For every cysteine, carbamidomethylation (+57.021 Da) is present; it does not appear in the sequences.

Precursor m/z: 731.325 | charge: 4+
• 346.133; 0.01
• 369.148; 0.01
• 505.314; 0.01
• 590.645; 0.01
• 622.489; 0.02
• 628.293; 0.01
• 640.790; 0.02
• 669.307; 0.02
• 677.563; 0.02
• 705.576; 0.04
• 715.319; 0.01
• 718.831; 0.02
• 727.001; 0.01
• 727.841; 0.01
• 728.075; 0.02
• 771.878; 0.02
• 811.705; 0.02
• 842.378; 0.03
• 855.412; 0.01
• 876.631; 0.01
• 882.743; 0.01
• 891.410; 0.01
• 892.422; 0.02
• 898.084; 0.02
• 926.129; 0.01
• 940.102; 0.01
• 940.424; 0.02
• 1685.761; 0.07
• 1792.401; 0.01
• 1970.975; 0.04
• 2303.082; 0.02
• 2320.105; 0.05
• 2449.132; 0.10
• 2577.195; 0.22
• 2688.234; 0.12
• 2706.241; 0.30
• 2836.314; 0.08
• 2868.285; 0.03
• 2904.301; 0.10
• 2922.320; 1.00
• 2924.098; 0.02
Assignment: SEEQEEGYRKPSYGRSEEQEEGYR 0.60
Observed mass: 2921.271 Da
Annotation: {"2320.105": "y19", "2449.132": "y20", "2577.195": "y21", "2706.241": "y22", "2688.234": "y22-H2O"}

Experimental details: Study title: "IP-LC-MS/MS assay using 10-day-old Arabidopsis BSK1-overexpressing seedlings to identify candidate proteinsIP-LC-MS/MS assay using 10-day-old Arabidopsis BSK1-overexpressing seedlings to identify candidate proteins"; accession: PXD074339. The sample material stems from Arabidopsis thaliana. Recorded for this sample: material: seedlings; time: 10 days; extract: anti-GFP immunoprecipitation. The peptides come from proteins digested with trypsin. Acquisition: CID on timsTOF Pro.